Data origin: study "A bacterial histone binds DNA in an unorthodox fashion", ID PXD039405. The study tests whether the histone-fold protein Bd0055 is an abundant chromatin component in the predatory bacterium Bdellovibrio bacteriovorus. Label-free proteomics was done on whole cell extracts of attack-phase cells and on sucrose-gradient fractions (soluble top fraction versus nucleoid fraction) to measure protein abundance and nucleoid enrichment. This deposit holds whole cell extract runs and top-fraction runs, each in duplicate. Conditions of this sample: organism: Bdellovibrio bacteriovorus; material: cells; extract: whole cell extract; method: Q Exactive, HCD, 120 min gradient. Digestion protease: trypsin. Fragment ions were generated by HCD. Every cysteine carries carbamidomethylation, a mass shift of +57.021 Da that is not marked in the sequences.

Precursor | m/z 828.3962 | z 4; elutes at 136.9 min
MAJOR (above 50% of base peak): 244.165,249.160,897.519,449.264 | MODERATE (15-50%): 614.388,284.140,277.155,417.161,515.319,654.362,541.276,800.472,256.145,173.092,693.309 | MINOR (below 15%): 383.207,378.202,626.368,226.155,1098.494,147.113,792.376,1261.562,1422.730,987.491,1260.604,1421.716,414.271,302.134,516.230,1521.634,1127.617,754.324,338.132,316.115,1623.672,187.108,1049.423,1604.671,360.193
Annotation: y1 147.113, internal TA 173.092, internal SV 187.108, y2-H2O 226.155, y2 244.165, a2 249.160, internal PW-CO 256.145, b2 277.155, internal PW 284.140, internal TAE 302.134, internal AED 316.115, b3-H2O 360.193, b3 378.202, internal PWV 383.207, y4 414.271, internal TAED 417.161, y8++ 449.264, y5 515.319, internal PWVTG 541.276, y6 614.388, internal PWVTGI 654.362, b6 693.309, b7 792.376, y7 800.472, y8 897.519, y10 1127.617, y12 1421.716, y12 isotope 1422.730
Peptide: YITAEDVGTSVQDMEHIYMETPWVTGIPK, 90%
Share of listed intensity explained: 86% | Measured neutral mass: 3309.556 Da